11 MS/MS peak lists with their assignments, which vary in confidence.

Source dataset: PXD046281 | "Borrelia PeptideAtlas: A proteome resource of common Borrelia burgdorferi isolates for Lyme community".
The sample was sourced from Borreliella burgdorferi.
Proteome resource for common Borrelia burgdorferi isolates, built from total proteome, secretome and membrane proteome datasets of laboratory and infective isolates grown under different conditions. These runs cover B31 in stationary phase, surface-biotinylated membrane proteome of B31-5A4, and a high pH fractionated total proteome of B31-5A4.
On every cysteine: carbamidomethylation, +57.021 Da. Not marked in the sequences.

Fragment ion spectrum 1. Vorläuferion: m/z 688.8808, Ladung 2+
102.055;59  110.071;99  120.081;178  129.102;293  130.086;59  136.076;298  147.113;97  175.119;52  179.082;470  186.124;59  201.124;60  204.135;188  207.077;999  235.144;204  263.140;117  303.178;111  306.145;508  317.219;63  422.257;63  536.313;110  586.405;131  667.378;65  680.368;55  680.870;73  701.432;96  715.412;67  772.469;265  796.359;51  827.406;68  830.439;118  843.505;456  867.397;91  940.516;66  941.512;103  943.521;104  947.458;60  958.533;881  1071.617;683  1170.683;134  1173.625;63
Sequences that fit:
1) (ac)-YVIDAADRILGK isolated at M+1 [99%]
Calculated monoisotopic mass: 1374.7507 Da | Neutral mass: 1375.747 Da (M+1 peak)
Peaks accounted for: y1 +K = 147.113, y2 +G = 204.135, y3 +L = 317.219, y5 +RI = 586.405, y6 +D = 701.432, y7 +A = 772.469, y8 +A = 843.505, y8²⁺ = 422.257, y9 +D = 958.533, y10 +I = 1071.617, y10²⁺ = 536.313, y11 +V = 1170.683, y1-H2O = 129.102, y1-NH3 = 130.086, y2-H2O = 186.124, y9-H2O = 940.516, y9-NH3 = 941.512, Imm-Y = 136.076

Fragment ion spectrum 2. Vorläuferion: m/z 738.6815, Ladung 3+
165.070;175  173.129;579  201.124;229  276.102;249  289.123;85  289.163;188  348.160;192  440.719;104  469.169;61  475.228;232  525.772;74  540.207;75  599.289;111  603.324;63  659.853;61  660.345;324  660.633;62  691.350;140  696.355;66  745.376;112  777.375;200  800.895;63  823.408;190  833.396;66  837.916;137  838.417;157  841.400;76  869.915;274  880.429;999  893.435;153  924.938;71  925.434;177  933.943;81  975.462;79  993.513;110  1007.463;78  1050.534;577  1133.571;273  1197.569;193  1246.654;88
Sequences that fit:
1) SIM(ox)QGQGDALM(ox)GIGYGKGENR [99%]
Calculated monoisotopic mass: 2213.0205 Da | Neutral mass: 2213.023 Da
Peaks accounted for: y2 +NR = 289.163, y4 +GE = 475.228, y5 +K = 603.324, y6 +G = 660.345, y7 +Y = 823.408, y8 +G = 880.429, y8²⁺ = 440.719, y9 +I = 993.513, y10 +G = 1050.534, y10²⁺ = 525.772, y11 +M(ox) = 1197.569, y11²⁺ = 599.289, y13²⁺ +AL = 691.350, y15²⁺ +GD = 777.375, y16²⁺ +Q = 841.400, y17²⁺ +G = 869.915, y18²⁺ +Q = 933.943, y19²⁺ +M(ox) = 1007.463, b2 +SI = 201.124, b3 +M(ox) = 348.160, y11-CH4SO = 1133.571, y12-CH4SO = 1246.654, y15-CH4SO²⁺ = 745.376, y17-CH4SO²⁺ = 837.916, y18-H2O²⁺ = 924.938, y18-NH3²⁺ = 925.434, y19-CH4SO²⁺ = 975.462, a2 = 173.129, internal M(ox)Q = 276.102, y17-CH4SO²⁺ M+1 = 838.417

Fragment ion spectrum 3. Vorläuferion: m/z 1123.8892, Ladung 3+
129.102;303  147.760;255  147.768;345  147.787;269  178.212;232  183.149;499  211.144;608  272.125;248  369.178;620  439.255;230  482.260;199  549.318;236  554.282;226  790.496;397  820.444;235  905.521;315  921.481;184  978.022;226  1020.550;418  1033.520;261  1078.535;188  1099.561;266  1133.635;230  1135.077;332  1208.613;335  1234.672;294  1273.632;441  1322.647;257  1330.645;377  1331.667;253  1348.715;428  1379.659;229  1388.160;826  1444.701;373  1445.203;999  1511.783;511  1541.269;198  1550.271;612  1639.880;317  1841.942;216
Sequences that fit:
1) (ac)-DLPLIDDEFAQDISDKYNTLDDLKNFIR isolated at M+1 [99%]
Calculated monoisotopic mass: 3367.6460 Da | Neutral mass: 3368.646 Da (M+1 peak)
Peaks accounted for: y4 = 549.318, y6 +LK = 790.496, y7 +D = 905.521, y8 +D = 1020.550, y9 +L = 1133.635, y10 +T = 1234.672, y11 +N = 1348.715, y12 +Y = 1511.783, y13 +K = 1639.880, y13²⁺ = 820.444, y15 +SD = 1841.942, y15²⁺ = 921.481, y16²⁺ +I = 978.022, y18²⁺ +QD = 1099.561, y19²⁺ +A = 1135.077, y20²⁺ +F = 1208.613, y22²⁺ +DE = 1330.645, y23²⁺ +D = 1388.160, y24²⁺ +I = 1444.701, y26³⁺ +PL = 1033.520, y23-NH3²⁺ = 1379.659, internal LP-CO = 183.149, internal LP = 211.144, internal PLID = 439.255, internal PLIDD = 554.282, y24²⁺ M+1 = 1445.203

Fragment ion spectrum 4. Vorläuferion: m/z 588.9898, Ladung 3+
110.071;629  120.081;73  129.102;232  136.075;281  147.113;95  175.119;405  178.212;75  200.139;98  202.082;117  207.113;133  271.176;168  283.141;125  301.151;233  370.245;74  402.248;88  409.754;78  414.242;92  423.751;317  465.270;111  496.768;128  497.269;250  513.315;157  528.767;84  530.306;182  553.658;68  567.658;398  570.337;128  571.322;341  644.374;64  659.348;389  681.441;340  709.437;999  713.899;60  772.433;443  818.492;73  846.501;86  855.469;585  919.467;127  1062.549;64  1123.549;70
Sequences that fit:
1) (ac)-TIRVPVHM(ox)IEQINR isolated at M+1 [90%]
Calculated monoisotopic mass: 1762.9512 Da | Neutral mass: 1763.948 Da (M+1 peak)
Peaks accounted for: y1 +R = 175.119, y3 +IN = 402.248, y4 +Q = 530.306, y5 +E = 659.348, y6 +I = 772.433, y7 +M(ox) = 919.467, y8²⁺ +H = 528.767, b8²⁺ = 496.768, y7-CH4SO = 855.469, Imm-H = 110.071, b8²⁺ M+1 = 497.269

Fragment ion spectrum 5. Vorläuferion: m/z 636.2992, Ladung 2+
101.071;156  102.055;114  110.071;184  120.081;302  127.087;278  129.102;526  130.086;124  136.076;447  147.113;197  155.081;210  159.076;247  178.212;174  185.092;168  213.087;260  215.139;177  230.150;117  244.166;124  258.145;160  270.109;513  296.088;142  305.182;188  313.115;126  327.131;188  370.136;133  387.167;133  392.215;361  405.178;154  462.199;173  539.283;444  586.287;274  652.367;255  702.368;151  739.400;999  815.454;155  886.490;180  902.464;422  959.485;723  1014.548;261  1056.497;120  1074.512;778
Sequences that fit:
1) (ac)-GPDGYSIFSGTK isolated at M+1 [90%]
Calculated monoisotopic mass: 1269.5877 Da | Neutral mass: 1270.584 Da (M+1 peak)
Peaks accounted for: y1 +K = 147.113, y3 +GT = 305.182, y4 +S = 392.215, y5 +F = 539.283, y6 +I = 652.367, y7 +S = 739.400, y8 +Y = 902.464, y9 +G = 959.485, y10 +D = 1074.512, y11²⁺ +P = 586.287, y1-H2O = 129.102, y1-NH3 = 130.086, y2-H2O = 230.150, y10-H2O = 1056.497, internal GT = 159.076, internal PD-CO = 185.092, internal PD = 213.087, internal PDG = 270.109, Imm-F = 120.081, Imm-Y = 136.076

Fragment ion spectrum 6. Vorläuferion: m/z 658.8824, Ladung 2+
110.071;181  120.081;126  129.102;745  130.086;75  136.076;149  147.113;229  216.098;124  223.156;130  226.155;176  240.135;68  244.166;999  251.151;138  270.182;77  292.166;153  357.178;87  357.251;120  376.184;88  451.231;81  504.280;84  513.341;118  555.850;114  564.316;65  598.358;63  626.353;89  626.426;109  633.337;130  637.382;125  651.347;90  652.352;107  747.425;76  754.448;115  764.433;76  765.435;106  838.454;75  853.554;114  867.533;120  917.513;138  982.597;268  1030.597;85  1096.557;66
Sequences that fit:
1) (ac)-YKENLIGVIPK isolated at M+1 [90%]
Calculated monoisotopic mass: 1314.7547 Da | Neutral mass: 1315.750 Da (M+1 peak)
Peaks accounted for: y1 +K = 147.113, y2 +P = 244.166, y3 +I = 357.251, y5 +GV = 513.341, y6 +I = 626.426, y8 +NL = 853.554, y9 +E = 982.597, y10²⁺ +K = 555.850, y1-H2O = 129.102, y1-NH3 = 130.086, y2-H2O = 226.155, internal IGV = 270.182, internal ENL = 357.178, Imm-Y = 136.076

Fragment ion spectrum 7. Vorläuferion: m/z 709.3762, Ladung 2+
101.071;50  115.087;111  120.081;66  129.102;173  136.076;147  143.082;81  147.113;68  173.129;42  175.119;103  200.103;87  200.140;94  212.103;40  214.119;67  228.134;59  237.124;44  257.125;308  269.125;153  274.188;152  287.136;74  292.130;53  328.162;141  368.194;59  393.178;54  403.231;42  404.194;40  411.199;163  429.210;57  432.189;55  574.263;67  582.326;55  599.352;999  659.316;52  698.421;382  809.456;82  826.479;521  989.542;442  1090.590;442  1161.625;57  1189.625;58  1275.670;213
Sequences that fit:
1) (ac)-VGGATYQVPVEVR isolated at M+1 [99%]
Calculated monoisotopic mass: 1415.7409 Da | Neutral mass: 1416.738 Da (M+1 peak)
Peaks accounted for: y1 +R = 175.119, y2 +V = 274.188, y3 +E = 403.231, y5 +PV = 599.352, y6 +V = 698.421, y7 +Q = 826.479, y8 +Y = 989.542, y9 +T = 1090.590, y10 +A = 1161.625, y12 +GG = 1275.670, y5-NH3 = 582.326, y7-NH3 = 809.456, a3 = 228.134, internal GGAT = 287.136, internal YQ = 292.130, internal TYQ = 393.178, Imm-Q = 101.071, Imm-Y = 136.076

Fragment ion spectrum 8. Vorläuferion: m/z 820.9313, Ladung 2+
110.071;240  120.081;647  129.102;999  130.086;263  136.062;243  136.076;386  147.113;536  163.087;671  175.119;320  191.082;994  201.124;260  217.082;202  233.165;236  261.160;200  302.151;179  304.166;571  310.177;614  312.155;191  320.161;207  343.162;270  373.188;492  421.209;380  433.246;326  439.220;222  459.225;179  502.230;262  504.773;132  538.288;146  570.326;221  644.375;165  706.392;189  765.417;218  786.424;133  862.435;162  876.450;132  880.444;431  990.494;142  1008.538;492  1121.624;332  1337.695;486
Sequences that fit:
1) (ac)-FISEIKDNLVEYK isolated at M+1 [99%]
Calculated monoisotopic mass: 1638.8505 Da | Neutral mass: 1639.848 Da (M+1 peak)
Peaks accounted for: y1 +K = 147.113, y2 +Y = 310.177, y3 +E = 439.220, y4 +V = 538.288, y6 +NL = 765.417, y7 +D = 880.444, y8 +K = 1008.538, y8²⁺ = 504.773, y9 +I = 1121.624, y11 +SE = 1337.695, y1-H2O = 129.102, y1-NH3 = 130.086, y3-H2O = 421.209, y7-H2O = 862.435, internal IS = 201.124, internal SE = 217.082, internal DNL = 343.162, Imm-F = 120.081, Imm-Y = 136.076

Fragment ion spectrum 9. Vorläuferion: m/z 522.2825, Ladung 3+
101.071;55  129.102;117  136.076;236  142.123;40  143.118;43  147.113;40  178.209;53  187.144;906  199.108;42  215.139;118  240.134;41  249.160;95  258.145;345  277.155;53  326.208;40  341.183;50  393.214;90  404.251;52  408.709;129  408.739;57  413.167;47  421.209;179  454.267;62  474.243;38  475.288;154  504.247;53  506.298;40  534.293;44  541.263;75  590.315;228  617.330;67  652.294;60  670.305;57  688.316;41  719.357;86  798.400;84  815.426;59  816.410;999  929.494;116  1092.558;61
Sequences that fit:
1) TISGLYIPEN(deam)AKEK isolated at M+1 [99%]
Calculated monoisotopic mass: 1562.8192 Da | Neutral mass: 1563.826 Da (M+1 peak)
Peaks accounted for: y1 +K = 147.113, y3 +KE = 404.251, y4 +A = 475.288, y5 +N(deam) = 590.315, y6 +E = 719.357, y7 +P = 816.410, y7²⁺ = 408.709, y8 +I = 929.494, y9 +Y = 1092.558, b2 +TI = 215.139, y1-H2O = 129.102, y2-H2O = 258.145, y7-H2O = 798.400, b4-H2O = 341.183, b5-H2O = 454.267, b6-H2O = 617.330, a2 = 187.144, internal LY-CO = 249.160, internal LY = 277.155, internal PEN(deam)A = 413.167, internal SGLY = 421.209, internal PEN(deam)AK = 541.263, internal PEN(deam)AKE = 670.305, Imm-Y = 136.076

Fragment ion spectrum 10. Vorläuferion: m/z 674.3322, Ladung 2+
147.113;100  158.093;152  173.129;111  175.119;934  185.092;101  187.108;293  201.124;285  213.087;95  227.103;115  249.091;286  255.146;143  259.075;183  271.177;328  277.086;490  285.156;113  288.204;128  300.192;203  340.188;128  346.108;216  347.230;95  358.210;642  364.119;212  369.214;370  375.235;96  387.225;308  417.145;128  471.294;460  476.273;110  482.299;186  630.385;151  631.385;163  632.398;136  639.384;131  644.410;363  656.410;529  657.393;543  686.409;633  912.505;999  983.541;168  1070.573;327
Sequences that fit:
1) M(ox)ESAPEPIETVK isolated at M+1 [99%]
Calculated monoisotopic mass: 1345.6435 Da | Neutral mass: 1346.650 Da (M+1 peak)
Peaks accounted for: y1 +K = 147.113, y3 +TV = 347.230, y4 +E = 476.273, y6 +PI = 686.409, y8 +PE = 912.505, y9 +A = 983.541, y10 +S = 1070.573, b2 +M(ox)E = 277.086, b3 +S = 364.119, b2-CH4SO = 213.087, b2-H2O = 259.075, b3-H2O = 346.108, b4-H2O = 417.145, a2 = 249.091, internal EPI = 340.188

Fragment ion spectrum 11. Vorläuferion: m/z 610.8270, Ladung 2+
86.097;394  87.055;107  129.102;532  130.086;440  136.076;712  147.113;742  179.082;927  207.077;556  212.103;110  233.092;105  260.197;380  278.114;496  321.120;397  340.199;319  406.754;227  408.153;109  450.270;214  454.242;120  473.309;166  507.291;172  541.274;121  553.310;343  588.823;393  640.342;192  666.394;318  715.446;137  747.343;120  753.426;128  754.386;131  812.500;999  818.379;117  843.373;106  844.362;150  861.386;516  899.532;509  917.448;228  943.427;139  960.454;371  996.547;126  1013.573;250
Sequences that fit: no reliable match
Neutral mass: 1219.639 Da